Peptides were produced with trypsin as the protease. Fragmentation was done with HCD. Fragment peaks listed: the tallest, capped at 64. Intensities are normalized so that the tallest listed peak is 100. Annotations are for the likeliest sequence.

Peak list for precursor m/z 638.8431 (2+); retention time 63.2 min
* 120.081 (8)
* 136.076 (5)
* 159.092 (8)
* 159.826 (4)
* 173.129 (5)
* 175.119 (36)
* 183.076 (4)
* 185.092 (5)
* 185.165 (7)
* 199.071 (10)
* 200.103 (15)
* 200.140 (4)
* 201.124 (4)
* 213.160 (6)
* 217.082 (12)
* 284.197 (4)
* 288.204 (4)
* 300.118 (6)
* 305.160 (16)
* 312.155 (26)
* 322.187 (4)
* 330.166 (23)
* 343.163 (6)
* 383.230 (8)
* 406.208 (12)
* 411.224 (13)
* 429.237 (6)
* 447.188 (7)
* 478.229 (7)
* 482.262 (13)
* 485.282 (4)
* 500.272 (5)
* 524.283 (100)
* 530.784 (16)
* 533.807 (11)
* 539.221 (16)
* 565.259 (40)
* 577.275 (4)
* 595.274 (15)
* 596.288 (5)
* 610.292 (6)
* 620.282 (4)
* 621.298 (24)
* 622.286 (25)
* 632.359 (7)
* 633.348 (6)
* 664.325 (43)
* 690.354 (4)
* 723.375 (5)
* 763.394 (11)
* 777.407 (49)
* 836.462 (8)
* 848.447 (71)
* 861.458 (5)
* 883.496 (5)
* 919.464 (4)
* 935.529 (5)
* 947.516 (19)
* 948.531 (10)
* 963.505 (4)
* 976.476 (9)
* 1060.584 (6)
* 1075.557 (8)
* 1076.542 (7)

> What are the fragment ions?
ion	m/z
y1	175.119
y4	478.229
y5	565.259
y6	664.325
y7	777.407
y8	848.447
y9	947.516
b2	217.082
b3	330.166
b4	429.237
b5	500.272
b2-H2O	199.071
b3-H2O	312.155
b4-H2O	411.224
b5-H2O	482.262
int(SL-CO)	173.129
int(LV-CO)	185.165
int(SL)	201.124
int(LV)	213.160
int(LVA)	284.197

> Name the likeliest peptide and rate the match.
ESLVALVSTSDR
Match confidence: firm
Also possible: none in contention